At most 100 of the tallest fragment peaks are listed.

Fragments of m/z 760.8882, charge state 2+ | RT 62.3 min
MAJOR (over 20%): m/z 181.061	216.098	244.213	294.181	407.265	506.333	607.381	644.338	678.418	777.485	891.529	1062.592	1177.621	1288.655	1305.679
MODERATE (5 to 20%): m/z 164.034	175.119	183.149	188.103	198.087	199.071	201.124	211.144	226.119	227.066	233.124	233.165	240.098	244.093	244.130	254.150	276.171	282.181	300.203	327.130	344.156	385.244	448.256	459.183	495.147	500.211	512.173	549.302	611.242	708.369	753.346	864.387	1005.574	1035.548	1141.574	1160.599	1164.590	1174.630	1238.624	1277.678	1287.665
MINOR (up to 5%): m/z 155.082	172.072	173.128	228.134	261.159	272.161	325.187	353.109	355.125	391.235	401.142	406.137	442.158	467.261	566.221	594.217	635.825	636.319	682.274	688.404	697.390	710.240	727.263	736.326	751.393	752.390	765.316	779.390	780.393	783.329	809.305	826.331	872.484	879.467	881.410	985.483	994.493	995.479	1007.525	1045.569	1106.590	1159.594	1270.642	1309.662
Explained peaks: internal GN at 172.072, internal TV-CO at 173.128, a2 at 188.103, b2-H2O at 198.087, b2-NH3 at 199.071, internal TV at 201.124, b2 at 216.098, internal LF-CO at 233.165, internal QD at 244.093, internal VAT-H2O at 254.150, internal LF at 261.159, internal VAT at 272.161, y2-H2O at 276.171, y2 at 294.181, b3-NH3 at 327.130, b3 at 344.156, internal ATVL at 385.244, internal DGNN at 401.142, y3 at 407.265, b4-NH3 at 442.158, b4 at 459.183, y4 at 506.333, y5 at 607.381, y12-H2O^2 at 644.338, y6 at 678.418, y13-H2O^2 at 708.369, b7-NH3 at 727.263, y7 at 777.485, b8-NH3 at 826.331, y8 at 891.529, y9 at 1005.574, y10-NH3 at 1045.569, y10 at 1062.592, y11-NH3 at 1160.599, y11 at 1177.621, y12-H2O at 1287.665, y12-NH3 at 1288.655, y12 at 1305.679
Proposed sequence: SQQDGNNVATVLFK - 99%
Modifications: none
Molecular formula: C65H105N19O23
Mass error: -0.8 ppm
Protein: RNA recognition motif domain containing protein (EHI_026440, C4M5W4)
Residues: 80-93
Order not shown by the fragments: S1-Q2, F13-K14

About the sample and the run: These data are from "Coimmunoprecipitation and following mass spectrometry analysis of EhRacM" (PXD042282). The sample was sourced from Entamoeba histolytica HM-1:IMSS. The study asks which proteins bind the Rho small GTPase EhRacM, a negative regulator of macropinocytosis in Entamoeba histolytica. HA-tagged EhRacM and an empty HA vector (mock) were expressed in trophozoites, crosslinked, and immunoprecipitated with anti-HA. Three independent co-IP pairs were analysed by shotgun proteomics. Conditions of this sample: strain: HM-1:IMSS; material: trophozoites; genotype: empty vector (pEhEx-HA mock); treatment: DSP crosslinking; medium: BIS medium; extract: anti-HA co-immunoprecipitation eluate. The digest was prepared with trypsin. Instrument used: Orbitrap Fusion Lumos.